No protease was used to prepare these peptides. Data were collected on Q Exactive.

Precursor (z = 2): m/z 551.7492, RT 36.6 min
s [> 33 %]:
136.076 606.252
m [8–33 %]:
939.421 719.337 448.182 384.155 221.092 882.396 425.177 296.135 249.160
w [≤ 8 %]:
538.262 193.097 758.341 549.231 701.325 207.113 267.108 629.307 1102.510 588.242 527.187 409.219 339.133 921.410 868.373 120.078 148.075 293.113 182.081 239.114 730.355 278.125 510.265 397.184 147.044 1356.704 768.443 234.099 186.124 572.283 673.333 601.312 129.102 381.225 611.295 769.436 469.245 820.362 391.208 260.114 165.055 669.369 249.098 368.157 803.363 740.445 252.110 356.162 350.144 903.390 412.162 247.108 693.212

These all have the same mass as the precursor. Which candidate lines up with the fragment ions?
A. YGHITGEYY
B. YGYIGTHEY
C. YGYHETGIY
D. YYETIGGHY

Candidate B. Matched b and y ions per candidate: 8 for A, 10 for B, 7 for C and 3 for D.

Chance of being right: 0.99
Fragment annotation: immonium Y (136.076) | y1+ (182.081) | a2+ (193.097) | b2+ (221.092) | internal-TH (239.114) | internal-HE-H2O (249.098) | internal-HE (267.108) | internal-GTH-H2O (278.125) | y2-H2O+ (293.113) | internal-GTH (296.135) | internal-THE-H2O (350.144) | a3+ (356.162) | internal-THE (368.157) | b3+ (384.155) | internal-IGTH (409.219) | internal-GTHE (425.177) | y3+ (448.182) | y4+ (549.231) | y5-H2O+ (588.242) | y5+ (606.252) | y6-H2O+ (701.325) | y6+ (719.337) | y7+ (882.396) | b8+ (921.410) | y8+ (939.421)